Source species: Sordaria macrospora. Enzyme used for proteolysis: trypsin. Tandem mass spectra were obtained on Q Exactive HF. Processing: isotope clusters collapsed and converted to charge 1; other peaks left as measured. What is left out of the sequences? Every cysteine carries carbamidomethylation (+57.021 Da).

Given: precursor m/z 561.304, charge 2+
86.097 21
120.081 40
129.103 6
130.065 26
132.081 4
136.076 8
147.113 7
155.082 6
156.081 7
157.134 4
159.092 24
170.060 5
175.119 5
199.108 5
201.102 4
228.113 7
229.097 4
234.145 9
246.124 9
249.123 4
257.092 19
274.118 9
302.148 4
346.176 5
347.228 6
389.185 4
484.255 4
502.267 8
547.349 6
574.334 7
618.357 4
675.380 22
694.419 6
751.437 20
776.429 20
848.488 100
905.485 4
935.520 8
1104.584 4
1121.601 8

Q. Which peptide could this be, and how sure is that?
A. WSPGFSLLSK (confident, 99%)

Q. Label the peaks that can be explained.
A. 86.097 (immonium L/I), 120.081 (immonium F), 129.103 (y1-H2O), 147.113 (y1), 155.082 (internal PG), 159.092 (immonium W), 234.145 (y2), 246.124 (a2), 274.118 (b2), 302.148 (internal PGF), 347.228 (y3), 389.185 (internal SPGF), 502.267 (internal PGFSL), 547.349 (y5), 694.419 (y6), 751.437 (y7), 848.488 (y8), 935.520 (y9), 1121.601 (prec)